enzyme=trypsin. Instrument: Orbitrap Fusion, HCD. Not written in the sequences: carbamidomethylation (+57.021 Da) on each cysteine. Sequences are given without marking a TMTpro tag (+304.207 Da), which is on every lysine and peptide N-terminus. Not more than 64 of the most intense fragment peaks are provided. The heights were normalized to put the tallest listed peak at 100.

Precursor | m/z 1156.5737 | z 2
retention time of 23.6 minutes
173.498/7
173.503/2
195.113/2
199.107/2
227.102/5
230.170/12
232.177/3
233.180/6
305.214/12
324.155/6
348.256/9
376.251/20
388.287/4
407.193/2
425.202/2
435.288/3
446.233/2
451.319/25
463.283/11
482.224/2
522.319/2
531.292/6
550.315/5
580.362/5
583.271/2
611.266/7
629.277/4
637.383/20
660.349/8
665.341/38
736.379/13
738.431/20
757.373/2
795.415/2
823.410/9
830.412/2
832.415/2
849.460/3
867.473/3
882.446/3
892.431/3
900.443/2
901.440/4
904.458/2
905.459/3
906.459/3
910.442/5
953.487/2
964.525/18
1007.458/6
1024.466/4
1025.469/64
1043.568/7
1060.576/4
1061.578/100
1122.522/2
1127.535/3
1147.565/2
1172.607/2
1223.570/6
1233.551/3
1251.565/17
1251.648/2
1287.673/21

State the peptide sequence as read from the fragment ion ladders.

A precursor at m/z 1156.5737 with charge 2+ means a neutral mass of 2311.133 Da.

y series, C-terminal end first, starting from the mass of water plus a proton (19.018):
y1 451.319: +432.301 = K(+304.21)
y2 580.362: +129.043 = E
y3 637.383: +57.021 = G
y4 738.431: +101.048 = T
y5 867.473: +129.042 = E
y6 964.525: +97.052 = P
y7 1061.578: +97.053 = P
y9 1287.673: +226.095 = maybe E + P; order not shown
Subtract the last y ion from the whole peptide (MH+): 1024.47 = a gap (residues unknown)

The b-ion series, read from the N-terminus, with a start of 1.007 (one proton):
b1 376.251: +375.244 = A with the terminal +304.21
b2 463.283: +87.032 = S
b3 550.315: +87.032 = S
b4 665.341: +115.026 = D
b5 736.379: +71.038 = A
b6 823.410: +87.031 = S
b7 910.442: +87.032 = S
b8 1025.469: +115.027 = D
b9 1122.522: +97.053 = P
b10 1251.565: +129.043 = E

The matched peptide reads ASSDASSDPEPPETGEK and has a calculated mass of 2311.131 Da.

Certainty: 99%
Identified fragments: 451.319: y1 | 580.362: y2 | 637.383: y3 | 738.431: y4 | 867.473: y5 | 964.525: y6 | 1061.578: y7 | 1287.673: y9 | 376.251: b1 | 463.283: b2 | 550.315: b3 | 665.341: b4 | 736.379: b5 | 823.410: b6 | 910.442: b7 | 1025.469: b8 | 1122.522: b9 | 1251.565: b10 | 849.460: y5-H2O | 1043.568: y7-H2O | 1172.607: y8-H2O | 892.431: b7-H2O | 1007.458: b8-H2O | 1233.551: b10-H2O | 348.256: a1 | 435.288: a2 | 522.319: a3 | 795.415: a6 | 882.446: a7 | 1223.570: a10 | 1147.565: parent-H2O 2+ | 195.113: internal PP | 199.107: internal PE-CO | 227.102: internal PE | 324.155: internal PEP | 425.202: internal PPET | 482.224: internal PPETG | 611.266: internal PPETGE | 305.214: intact tag